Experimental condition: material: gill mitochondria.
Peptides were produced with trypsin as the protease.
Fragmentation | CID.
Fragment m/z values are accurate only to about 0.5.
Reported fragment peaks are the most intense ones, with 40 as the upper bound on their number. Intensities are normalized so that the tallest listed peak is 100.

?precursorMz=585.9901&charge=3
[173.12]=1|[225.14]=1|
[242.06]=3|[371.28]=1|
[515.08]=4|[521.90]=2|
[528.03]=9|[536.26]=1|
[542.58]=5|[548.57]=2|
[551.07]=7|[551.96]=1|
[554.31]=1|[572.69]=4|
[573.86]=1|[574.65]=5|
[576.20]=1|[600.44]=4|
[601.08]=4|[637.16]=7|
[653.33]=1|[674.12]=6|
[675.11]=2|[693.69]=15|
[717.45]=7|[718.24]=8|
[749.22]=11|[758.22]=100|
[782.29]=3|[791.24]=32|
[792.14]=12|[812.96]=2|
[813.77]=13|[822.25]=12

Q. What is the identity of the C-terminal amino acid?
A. Arginine (R)

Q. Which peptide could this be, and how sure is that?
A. IQELEDLLEQTRLR
Probability: 0.99
Not ruled out: n/a

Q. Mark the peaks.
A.
b2 242.06
y8++ 515.08
y9++ 572.69
y10++ 637.16
y11++ 693.69
y12-H2O++ or y12-NH3++ 749.22
y12++ 758.22
b13++ 791.24
y13-NH3++ 813.77
y13++ 822.25

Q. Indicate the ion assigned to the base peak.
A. mz=758.22; ion=y12++; description=the last 12 residues (ELEDLLEQTRLR), charge 2+

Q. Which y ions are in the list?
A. y8, y9, y10, y11, y12 and y13.

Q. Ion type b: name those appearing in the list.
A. b2 and b13.